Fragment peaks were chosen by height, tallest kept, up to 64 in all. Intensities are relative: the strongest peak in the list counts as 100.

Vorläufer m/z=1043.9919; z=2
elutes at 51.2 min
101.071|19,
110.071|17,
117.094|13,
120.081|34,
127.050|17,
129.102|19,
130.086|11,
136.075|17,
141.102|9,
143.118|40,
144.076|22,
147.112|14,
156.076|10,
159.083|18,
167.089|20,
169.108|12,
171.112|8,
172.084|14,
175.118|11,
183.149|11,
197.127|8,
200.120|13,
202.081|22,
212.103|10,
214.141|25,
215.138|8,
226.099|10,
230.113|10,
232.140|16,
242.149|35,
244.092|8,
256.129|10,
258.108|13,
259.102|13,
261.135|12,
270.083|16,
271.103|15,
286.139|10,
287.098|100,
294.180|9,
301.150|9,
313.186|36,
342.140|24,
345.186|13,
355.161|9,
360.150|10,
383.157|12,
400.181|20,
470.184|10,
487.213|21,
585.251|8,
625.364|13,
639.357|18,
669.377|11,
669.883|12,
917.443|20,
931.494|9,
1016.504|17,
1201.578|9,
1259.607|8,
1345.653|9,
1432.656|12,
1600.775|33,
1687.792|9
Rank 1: [Carbamidomethyl]-NDLSPASSGNAVYDFFIGR
Reliability: leaning, 65%
Competing matches: ND[Carbamidomethyl]LSPASSGNAVYDFFIGR (doubtful, 10%); none of these (doubtful, 25%)
Observed mass: 2085.969 Da
Assignments, assuming the first:
175.12: y1
232.14: y2
639.36: y5
917.44: y7
1016.50: y8
1201.58: y10
1345.65: y12
1600.78: y15
1687.79: y16
287.10: b2
400.18: b3
487.21: b4
383.16: b3-NH3
470.18: b4-NH3
144.08: a1
259.10: a2
256.13: int(SPA)
120.08: Imm-F
136.08: Imm-Y

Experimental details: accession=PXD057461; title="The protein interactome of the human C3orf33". The sample derives from Homo sapiens. Experimental condition: strain: U2OS; material: cells; genotype: stable expression of 3xFlag-tagged C3orf33; treatment: anti-Flag affinity purification; medium: DMEM high glucose with 10% FBS; extract: anti-Flag bead eluate (3xFlag peptide competition). Digestion of the proteins employed trypsin. The data come from Q Exactive.